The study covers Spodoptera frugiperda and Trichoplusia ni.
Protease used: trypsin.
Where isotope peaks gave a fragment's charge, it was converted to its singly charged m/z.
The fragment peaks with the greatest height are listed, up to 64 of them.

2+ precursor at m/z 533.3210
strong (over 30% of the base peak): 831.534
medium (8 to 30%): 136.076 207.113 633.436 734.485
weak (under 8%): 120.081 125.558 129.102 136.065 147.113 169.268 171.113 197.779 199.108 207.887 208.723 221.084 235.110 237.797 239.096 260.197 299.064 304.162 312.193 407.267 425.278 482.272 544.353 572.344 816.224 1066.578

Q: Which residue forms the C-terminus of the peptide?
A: The residue is lysine (K).

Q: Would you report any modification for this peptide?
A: Modifications to report: none.

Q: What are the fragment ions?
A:
y7: 831.534
a2: 207.113
y6: 734.485
Y immonium: 136.076
y5: 633.436
y1: 147.113
y3: 407.267
PTI internal: 312.193
a3: 304.162
PTII internal: 425.278
F immonium: 120.081
PTIIF internal: 572.344
PT internal: 199.108
y2: 260.197
b2: 235.110
y1-H2O: 129.102
PT-CO internal: 171.113

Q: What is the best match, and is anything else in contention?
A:
#1 AYPTIIFIK [near certain, 99%]

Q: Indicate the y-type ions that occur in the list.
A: y1, y2, y3, y5, y6 and y7.

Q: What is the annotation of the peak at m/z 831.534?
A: What appears at m/z 831.534 is y7, namely the last 7 residues (PTIIFIK), charge 1+.

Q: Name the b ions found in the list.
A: b2.

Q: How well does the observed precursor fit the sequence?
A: theoretical_mz=533.3208; error=+0.4 ppm.